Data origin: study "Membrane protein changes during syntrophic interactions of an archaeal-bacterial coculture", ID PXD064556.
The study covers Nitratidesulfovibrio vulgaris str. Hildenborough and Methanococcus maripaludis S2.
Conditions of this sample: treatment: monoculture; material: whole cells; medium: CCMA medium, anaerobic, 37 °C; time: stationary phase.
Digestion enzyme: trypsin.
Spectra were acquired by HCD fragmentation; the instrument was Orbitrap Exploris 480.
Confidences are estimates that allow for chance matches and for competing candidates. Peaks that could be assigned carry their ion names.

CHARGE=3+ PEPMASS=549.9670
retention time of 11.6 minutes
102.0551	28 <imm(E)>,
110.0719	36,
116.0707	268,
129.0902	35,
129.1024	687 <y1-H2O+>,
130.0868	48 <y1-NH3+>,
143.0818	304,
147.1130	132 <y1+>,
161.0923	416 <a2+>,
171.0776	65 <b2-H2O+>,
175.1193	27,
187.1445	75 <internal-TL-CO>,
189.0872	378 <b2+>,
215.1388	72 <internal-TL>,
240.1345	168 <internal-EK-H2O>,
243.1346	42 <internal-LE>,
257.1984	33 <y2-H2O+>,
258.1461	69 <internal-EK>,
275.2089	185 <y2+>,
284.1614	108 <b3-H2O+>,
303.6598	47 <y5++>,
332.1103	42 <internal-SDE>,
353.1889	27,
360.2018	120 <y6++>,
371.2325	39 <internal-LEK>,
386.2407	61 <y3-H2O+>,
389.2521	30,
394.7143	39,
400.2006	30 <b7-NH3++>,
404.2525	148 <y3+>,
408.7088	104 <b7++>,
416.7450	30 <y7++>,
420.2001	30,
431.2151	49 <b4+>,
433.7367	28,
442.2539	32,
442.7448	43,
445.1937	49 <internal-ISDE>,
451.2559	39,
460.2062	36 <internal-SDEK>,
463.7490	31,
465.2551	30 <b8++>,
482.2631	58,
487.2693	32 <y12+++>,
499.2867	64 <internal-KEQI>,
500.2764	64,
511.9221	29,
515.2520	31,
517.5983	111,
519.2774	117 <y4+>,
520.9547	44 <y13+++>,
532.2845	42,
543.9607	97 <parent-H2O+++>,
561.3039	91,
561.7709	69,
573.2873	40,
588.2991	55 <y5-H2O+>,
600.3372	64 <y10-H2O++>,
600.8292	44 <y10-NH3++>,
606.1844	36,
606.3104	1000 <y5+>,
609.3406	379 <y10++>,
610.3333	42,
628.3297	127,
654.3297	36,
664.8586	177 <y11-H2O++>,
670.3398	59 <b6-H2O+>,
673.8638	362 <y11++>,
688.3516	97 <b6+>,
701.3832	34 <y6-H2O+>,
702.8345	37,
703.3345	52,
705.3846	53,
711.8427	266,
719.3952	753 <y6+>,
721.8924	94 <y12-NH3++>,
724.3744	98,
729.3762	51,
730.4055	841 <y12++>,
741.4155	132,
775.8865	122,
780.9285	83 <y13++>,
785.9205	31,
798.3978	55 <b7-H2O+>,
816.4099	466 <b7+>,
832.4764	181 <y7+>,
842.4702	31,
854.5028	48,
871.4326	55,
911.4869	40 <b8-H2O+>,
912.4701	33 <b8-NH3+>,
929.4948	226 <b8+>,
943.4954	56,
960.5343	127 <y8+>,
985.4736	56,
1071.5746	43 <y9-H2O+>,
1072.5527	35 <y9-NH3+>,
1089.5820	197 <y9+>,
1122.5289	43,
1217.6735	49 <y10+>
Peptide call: STLEKEQIISDEKK, very strong, 99%
Modified residues: none; Elemental formula: C70H122N18O27; Monoisotopic mass: 1646.8727 Da; Error: +3.9 ppm; Cleavages seen: 13 of 13; Neutral mass: 1646.879 Da